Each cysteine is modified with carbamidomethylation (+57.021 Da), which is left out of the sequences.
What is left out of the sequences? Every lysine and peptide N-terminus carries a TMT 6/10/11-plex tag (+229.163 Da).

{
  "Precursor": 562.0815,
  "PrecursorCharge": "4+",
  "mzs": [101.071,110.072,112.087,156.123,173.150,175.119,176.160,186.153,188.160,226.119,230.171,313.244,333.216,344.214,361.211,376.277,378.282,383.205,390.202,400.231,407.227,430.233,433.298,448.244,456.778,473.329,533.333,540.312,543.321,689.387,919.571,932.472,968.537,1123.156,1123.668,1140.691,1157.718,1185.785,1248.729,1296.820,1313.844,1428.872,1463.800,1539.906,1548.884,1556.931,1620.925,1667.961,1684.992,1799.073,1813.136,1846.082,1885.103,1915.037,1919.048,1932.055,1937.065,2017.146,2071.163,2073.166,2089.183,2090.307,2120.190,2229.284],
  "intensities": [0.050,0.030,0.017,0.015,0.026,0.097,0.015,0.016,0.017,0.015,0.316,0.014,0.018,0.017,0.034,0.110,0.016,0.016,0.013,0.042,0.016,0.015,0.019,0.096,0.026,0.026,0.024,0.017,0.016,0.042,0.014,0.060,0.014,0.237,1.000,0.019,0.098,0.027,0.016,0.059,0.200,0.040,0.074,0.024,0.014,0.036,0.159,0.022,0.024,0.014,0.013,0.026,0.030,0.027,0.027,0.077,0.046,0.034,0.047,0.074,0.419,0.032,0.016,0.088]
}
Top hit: MSLQQDQAKKPQR
Confidence in the match: near certain
PTMs: only the fixed ones
Mass error: -0.5 ppm
Intensity explained: 36%
Bond coverage: 9 of 12
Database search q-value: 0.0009
Protein's organism: Homo sapiens
Observed mass: 2244.297 Da
Order not fixed by the main ion series: A8-K10, P11-Q12
Interpreted peaks: {"175.119": "y1", "400.231": "y3", "1185.785": "y6", "1313.844": "y7", "1428.872": "y8", "1556.931": "y9", "1684.992": "y10", "1885.103": "y12", "361.211": "b1", "448.244": "b2", "689.387": "b4", "932.472": "b6", "1846.082": "b10", "383.205": "y3-NH3", "1296.820": "y7-NH3", "1539.906": "y9-NH3", "1667.961": "y10-NH3", "430.233": "b2-H2O", "543.321": "b3-H2O", "333.216": "a1", "533.333": "a3", "1123.156": "prec++", "101.071": "Q immonium", "112.087": "R-NH3 immonium", "230.171": "intact tag"}

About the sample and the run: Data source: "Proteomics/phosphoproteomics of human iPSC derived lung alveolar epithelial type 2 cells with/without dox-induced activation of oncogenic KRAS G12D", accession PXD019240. Species: Homo sapiens. Experimental condition: strain: iPSC line with NKX2-1 GFP and SFTPC tdTomato reporters; material: iPSC-derived alveolar epithelial type 2 cells; genotype: doxycycline-inducible KRAS G12D in AAVS1; extract: whole proteome; tmt mix: doxycycline vs vehicle. The peptides result from digestion with trypsin. Source instrument: Q Exactive HF-X. Processing: isotope clusters collapsed and converted to charge 1; other peaks left as measured.